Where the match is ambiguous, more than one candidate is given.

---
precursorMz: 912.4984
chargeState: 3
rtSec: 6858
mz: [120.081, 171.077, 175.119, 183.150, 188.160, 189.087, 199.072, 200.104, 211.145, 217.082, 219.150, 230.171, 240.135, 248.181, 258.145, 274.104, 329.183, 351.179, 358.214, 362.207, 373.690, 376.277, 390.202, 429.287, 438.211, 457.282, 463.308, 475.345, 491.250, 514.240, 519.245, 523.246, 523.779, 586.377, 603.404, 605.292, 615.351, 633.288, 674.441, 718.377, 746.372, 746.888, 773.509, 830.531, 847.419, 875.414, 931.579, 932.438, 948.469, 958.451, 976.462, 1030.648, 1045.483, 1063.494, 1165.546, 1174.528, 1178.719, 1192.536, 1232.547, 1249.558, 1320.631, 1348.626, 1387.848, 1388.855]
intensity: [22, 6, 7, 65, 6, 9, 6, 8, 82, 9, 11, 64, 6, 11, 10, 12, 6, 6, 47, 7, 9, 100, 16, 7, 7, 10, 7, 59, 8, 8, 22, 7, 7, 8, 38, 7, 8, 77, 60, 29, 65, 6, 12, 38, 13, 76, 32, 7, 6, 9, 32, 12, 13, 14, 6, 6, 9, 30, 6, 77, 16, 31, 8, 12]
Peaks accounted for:
376.277  y1
475.345  y2
603.404  y3
674.441  y4
773.509  y5
830.531  y6
931.579  y7
1030.648  y8
1387.848  y11
390.202  b1
519.245  b2
633.288  b3
746.372  b4
875.414  b5
976.462  b6
1063.494  b7
1192.536  b8
1249.558  b9
1348.626  b10
586.377  y3-NH3
958.451  b6-H2O
1045.483  b7-H2O
1174.528  b8-H2O
362.207  a1
491.250  a2
605.292  a3
718.377  a4
847.419  a5
948.469  a6
1320.631  a10
171.077  int(TS-H2O)
183.150  int(PL-CO)
189.087  int(TS)
199.072  int(SE-H2O)
200.104  int(AQ)
211.145  int(PL)
217.082  int(SE)
240.135  int(VTG-H2O)
258.145  int(VTG)
274.104  int(SEG)
329.183  int(TGVA)
358.214  int(PLF)
457.282  int(VPLF)
615.351  int(PLFVTG)
120.081  immonium F
230.171  whole tag
1388.855  y11 M+1
Possible sequences:
1. [+229.1629]-C[+57.0215]ENIETSEGVPLFVTGVAQVK[+229.1629] - 0.99
Mods: a TMT 6/10/11-plex tag on the N-terminus, carbamidomethylation on C1 and a TMT 6/10/11-plex tag on K21
Theoretical neutral mass: 2734.4617 Da
Bond coverage: 18 of 20
Neutral mass: 2734.473 Da

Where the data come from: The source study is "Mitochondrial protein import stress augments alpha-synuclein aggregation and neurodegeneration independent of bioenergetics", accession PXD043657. The material is from Mus musculus. Digest: trypsin. MS instrument: Orbitrap Fusion Lumos.